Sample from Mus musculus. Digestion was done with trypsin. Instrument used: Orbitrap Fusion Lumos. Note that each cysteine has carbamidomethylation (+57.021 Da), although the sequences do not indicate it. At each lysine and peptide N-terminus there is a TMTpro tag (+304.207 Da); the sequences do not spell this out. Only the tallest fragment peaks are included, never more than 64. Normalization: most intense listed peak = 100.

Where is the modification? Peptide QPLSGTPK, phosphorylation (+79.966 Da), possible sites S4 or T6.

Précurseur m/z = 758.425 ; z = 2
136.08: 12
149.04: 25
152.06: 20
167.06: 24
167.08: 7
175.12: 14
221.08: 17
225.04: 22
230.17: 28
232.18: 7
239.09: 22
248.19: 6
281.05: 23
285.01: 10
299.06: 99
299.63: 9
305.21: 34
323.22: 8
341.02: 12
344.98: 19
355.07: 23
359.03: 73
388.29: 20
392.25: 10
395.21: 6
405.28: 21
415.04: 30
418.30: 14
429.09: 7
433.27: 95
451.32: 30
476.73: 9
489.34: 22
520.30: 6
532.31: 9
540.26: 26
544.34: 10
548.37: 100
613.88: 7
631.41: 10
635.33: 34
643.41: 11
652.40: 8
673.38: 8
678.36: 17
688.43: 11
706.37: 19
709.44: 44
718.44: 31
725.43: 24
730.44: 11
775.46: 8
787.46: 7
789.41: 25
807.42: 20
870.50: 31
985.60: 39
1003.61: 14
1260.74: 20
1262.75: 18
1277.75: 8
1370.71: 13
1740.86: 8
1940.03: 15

T6 bears the modification, and the peptide is QPLSGT[Phospho]PK. When tested against b4 at 730.44 and b5 at 787.46, the placement at T6 holds and the placement at S4 does not.

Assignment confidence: confident, 99%
Ions assigned: 305.21 -> whole tag; 405.28 -> a1; 433.27 -> b1; 451.32 -> y1; 548.37 -> y2; 631.41 -> y3-H3PO4; 643.41 -> b3; 688.43 -> y4-H3PO4; 709.44 -> precursor-H3PO4 2+; 730.44 -> b4; 775.46 -> y5-H3PO4; 787.46 -> b5; 870.50 -> b6-H3PO4; 985.60 -> y7-H3PO4